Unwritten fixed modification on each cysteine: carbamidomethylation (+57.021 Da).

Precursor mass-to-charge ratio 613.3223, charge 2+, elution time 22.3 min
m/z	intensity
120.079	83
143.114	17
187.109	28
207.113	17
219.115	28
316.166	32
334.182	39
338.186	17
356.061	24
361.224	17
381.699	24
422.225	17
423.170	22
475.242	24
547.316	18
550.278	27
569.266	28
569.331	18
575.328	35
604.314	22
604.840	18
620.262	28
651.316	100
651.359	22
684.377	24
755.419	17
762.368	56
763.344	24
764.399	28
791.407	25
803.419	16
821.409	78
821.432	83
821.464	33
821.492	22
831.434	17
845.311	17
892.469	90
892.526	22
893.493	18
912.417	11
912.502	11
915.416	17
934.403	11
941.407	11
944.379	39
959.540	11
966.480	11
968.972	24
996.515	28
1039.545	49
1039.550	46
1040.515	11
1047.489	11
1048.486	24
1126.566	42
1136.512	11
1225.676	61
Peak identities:
* 120.079 = F immonium
* 187.109 = b2
* 316.166 = b3-H2O
* 334.182 = b3
* 422.225 = y4
* 550.278 = y5
* 575.328 = b6
* 604.314 = prec-H2O 2+
* 803.419 = y8-H2O
* 821.432 = y8
* 892.469 = y9
* 1039.545 = y10
* 1126.566 = y11
Assignment: VSFAGITQSTSK [99%]
PTMs: none; Formula: C53H88N14O19; Calculated monoisotopic mass: 1224.6350 Da; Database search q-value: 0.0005; Source protein: C2 domain-containing protein (T265_03596, A0A074ZR69); Position in protein: 401-412; Taxon: Opisthorchis viverrini

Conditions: In terms of species, the sample is from Opisthorchis viverrini. Conditions of this sample: material: extracellular vesicles pelleting at 15,000 g (microvesicles); extract: EV cargo (luminal) proteins. Proteolysis: trypsin. Acquired on TripleTOF 6600.